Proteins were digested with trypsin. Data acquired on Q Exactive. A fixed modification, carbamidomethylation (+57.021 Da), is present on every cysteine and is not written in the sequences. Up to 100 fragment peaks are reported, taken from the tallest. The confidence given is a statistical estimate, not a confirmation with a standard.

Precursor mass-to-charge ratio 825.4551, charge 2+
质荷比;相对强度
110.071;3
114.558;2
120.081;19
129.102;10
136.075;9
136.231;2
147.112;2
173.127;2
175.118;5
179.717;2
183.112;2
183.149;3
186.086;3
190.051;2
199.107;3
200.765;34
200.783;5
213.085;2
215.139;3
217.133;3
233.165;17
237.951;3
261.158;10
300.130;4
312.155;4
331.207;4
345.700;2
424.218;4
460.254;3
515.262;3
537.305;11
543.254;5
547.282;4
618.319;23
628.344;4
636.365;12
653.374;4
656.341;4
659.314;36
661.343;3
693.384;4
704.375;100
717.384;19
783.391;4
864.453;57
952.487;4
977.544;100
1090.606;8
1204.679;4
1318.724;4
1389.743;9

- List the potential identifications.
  {"LFANNILFVASEVGR": "99%"}

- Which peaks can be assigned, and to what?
  175.118: y1, 331.207: y3, 460.254: y4, 547.282: y5, 618.319: y6, 717.384: y7, 864.453: y8, 977.544: y9, 1090.606: y10, 1204.679: y11, 1318.724: y12, 1389.743: y13, 261.158: b2, 424.218: y8-NH3^2+, 537.305: y10-NH3^2+, 543.254: b5-NH3, 656.341: b6-NH3, 233.165: a2, 186.086: int AN, 300.130: int ANN, 120.081: immonium F

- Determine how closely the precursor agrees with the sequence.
  Computed m/z 825.4541, giving +1.2 ppm error.

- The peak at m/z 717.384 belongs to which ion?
  The signal at m/z 717.384 is annotated y7: the last 7 residues (VASEVGR), charge 1+.

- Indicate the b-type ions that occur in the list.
  b2.

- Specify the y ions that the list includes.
  y1, y3, y4, y5, y6, y7, y8, y9, y10, y11, y12 and y13.